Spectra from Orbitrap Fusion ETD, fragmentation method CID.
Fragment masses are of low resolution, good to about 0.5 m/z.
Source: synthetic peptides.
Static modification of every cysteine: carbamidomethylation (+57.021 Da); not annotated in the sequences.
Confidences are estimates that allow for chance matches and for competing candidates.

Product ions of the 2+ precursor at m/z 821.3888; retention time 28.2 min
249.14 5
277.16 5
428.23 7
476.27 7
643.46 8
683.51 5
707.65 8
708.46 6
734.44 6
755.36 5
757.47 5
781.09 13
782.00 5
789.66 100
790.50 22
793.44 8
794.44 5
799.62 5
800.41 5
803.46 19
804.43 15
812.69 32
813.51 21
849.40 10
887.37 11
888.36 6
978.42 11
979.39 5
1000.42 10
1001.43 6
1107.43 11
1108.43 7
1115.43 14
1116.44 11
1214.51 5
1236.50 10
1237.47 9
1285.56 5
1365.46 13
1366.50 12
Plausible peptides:
1. NLEAVDISSKCM[+15.9949]MK (toss-up)
2. NLEAVDISSKCMM[+15.9949]K (toss-up)
Positional isomers that this scan does not fully resolve.
Observed mass: 1640.763 Da
Fragment matches, taking the likeliest candidate: 800.41 y6, 887.37 y7, 1000.42 y8, 1115.43 y9, 1214.51 y10, 1285.56 y11, 643.46 y11^2+, 707.65 y12^2+, 428.23 b4, 755.36 b7, 812.69 parent-H2O^2+, 888.36 y7 isotope, 1001.43 y8 isotope, 1116.44 y9 isotope